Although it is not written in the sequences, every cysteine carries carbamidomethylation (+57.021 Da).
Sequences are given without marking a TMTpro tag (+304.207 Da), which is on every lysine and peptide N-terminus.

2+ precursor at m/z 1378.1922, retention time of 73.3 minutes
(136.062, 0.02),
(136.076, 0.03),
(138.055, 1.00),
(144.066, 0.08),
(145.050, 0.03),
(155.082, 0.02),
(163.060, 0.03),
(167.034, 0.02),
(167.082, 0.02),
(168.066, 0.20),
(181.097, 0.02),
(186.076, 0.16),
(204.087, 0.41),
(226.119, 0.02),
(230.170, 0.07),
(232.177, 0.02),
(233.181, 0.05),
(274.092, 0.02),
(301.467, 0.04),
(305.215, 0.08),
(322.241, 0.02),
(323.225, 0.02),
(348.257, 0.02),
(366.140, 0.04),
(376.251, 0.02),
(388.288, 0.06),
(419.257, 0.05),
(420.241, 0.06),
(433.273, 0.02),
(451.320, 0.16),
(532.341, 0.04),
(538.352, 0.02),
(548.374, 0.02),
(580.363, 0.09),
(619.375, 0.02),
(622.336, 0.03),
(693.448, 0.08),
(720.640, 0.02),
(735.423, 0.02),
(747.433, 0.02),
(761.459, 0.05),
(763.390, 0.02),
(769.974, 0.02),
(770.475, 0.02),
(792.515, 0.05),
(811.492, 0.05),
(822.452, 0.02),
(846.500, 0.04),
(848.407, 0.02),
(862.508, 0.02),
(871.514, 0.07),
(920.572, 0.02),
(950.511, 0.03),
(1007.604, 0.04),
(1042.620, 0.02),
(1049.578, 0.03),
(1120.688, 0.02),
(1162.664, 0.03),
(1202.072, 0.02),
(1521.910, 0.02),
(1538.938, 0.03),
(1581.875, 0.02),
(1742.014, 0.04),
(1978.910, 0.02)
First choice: N[Glycan:HexNAc2Hex5]ISQVLEK
Confidence: good, 90%
Chemical formula: C102[13C]14H197N15[15N]4O55
Share of listed intensity explained: 72%
Cleavages seen: 7 of 7
Taxon: Mus musculus
Precursor neutral mass: 2754.370 Da
Order not shown by the fragments: none
Fragment matches:
(136.062, 0.02) none,
(136.076, 0.03) none,
(138.055, 1.00) ox HexNAc fragment,
(144.066, 0.08) ox HexNAc fragment,
(145.050, 0.03) none,
(155.082, 0.02) none,
(163.060, 0.03) none,
(167.034, 0.02) none,
(167.082, 0.02) none,
(168.066, 0.20) ox HexNAc-2H2O,
(181.097, 0.02) none,
(186.076, 0.16) ox HexNAc-H2O,
(204.087, 0.41) ox HexNAc,
(226.119, 0.02) none,
(230.170, 0.07) none,
(232.177, 0.02) none,
(233.181, 0.05) none,
(274.092, 0.02) none,
(301.467, 0.04) none,
(305.215, 0.08) intact tag,
(322.241, 0.02) none,
(323.225, 0.02) none,
(348.257, 0.02) none,
(366.140, 0.04) ox HexHexNAc,
(376.251, 0.02) none,
(388.288, 0.06) none,
(419.257, 0.05) b1,
(420.241, 0.06) none,
(433.273, 0.02) none,
(451.320, 0.16) y1,
(532.341, 0.04) b2,
(538.352, 0.02) none,
(548.374, 0.02) none,
(580.363, 0.09) y2,
(619.375, 0.02) b3,
(622.336, 0.03) none,
(693.448, 0.08) y3,
(720.640, 0.02) none,
(735.423, 0.02) none,
(747.433, 0.02) b4,
(761.459, 0.05) none,
(763.390, 0.02) none,
(769.974, 0.02) Y0++,
(770.475, 0.02) Y0++ 13C,
(792.515, 0.05) y4,
(811.492, 0.05) none,
(822.452, 0.02) none,
(846.500, 0.04) b5,
(848.407, 0.02) none,
(862.508, 0.02) none,
(871.514, 0.07) Y1++,
(920.572, 0.02) y5,
(950.511, 0.03) none,
(1007.604, 0.04) y6,
(1042.620, 0.02) none,
(1049.578, 0.03) none,
(1120.688, 0.02) y7,
(1162.664, 0.03) none,
(1202.072, 0.02) none,
(1521.910, 0.02) none,
(1538.938, 0.03) Y0,
(1581.875, 0.02) none,
(1742.014, 0.04) Y1,
(1978.910, 0.02) none

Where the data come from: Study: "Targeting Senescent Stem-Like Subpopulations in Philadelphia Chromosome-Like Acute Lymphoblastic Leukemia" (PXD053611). Sample source (organism): Mus musculus. Conditions of this sample: run type: fraction series; material: leukemia cells from xenograft; health: CRLF2-rearranged Ph-like B-cell acute lymphoblastic leukemia; treatment: ruxolitinib in vivo; extract: TiO2 phosphopeptide enrichment; mixed channels: ruxolitinib 0, 3, 7, 28, 56 days in two xenograft models; fraction: 17. Digestion protease: trypsin. The measurements used Q Exactive HF as the mass spectrometer and HCD for fragmentation.